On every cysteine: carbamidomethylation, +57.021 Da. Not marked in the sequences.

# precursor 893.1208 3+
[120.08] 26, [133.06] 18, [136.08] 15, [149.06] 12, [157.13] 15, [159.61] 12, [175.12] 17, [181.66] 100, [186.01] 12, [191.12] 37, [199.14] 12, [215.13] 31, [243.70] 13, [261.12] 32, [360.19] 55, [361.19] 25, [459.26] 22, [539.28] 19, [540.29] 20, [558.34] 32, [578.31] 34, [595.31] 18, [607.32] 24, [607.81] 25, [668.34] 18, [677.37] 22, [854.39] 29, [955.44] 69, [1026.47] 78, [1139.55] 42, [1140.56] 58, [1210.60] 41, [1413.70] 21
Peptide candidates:
* AFPYVVVTGIAM(ox)TTALATDAETTW(kyn)K - 40%
* other - 60%
Measured neutral mass: 2676.341 Da
Marked peaks: 120.08 immonium F, 136.08 immonium Y, 191.12 a2, 199.14 int(VV), 261.12 int(PY), 360.19 int(PYV), 459.26 int(PYVV), 539.28 y4, 578.31 b5, 668.34 y5, 677.37 b6, 854.39 y7, 955.44 y8, 1026.47 y9, 1139.55 y10, 1140.56 y10 M+1, 1210.60 y11

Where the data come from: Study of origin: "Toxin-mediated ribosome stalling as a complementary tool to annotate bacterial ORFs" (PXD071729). Sample: Mycobacterium tuberculosis H37Rv. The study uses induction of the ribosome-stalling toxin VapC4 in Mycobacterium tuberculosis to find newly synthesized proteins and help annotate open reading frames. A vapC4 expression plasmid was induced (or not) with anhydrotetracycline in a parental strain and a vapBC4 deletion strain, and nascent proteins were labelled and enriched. The protease here was trypsin. The mass spectrometer was Orbitrap Eclipse.